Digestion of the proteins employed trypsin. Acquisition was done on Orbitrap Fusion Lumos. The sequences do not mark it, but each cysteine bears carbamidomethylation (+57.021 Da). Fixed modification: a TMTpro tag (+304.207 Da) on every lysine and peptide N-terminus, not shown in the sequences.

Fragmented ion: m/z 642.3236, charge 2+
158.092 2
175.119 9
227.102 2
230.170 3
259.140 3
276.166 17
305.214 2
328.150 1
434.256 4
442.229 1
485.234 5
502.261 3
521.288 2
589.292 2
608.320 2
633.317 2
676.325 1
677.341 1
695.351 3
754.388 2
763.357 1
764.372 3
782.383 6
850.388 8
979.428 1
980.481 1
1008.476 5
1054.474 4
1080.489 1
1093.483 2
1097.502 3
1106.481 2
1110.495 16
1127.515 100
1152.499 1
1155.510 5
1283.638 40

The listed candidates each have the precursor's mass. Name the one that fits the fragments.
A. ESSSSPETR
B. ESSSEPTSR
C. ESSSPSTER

A (ESSSSPETR).

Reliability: confident
Peak labels:
175.119	y_1
276.166	y_2
502.261	y_4
589.292	y_5
676.325	y_6
763.357	y_7
850.388	y_8
434.256	b_1
521.288	b_2
608.320	b_3
695.351	b_4
782.383	b_5
1008.476	b_7
158.092	y_1-NH3
259.140	y_2-NH3
485.234	y_4-NH3
677.341	b_4-H2O
764.372	b_5-H2O
754.388	a_5
980.481	a_7
633.317	parent-H2O++
1283.638	parent
328.150	int PET
305.214	whole tag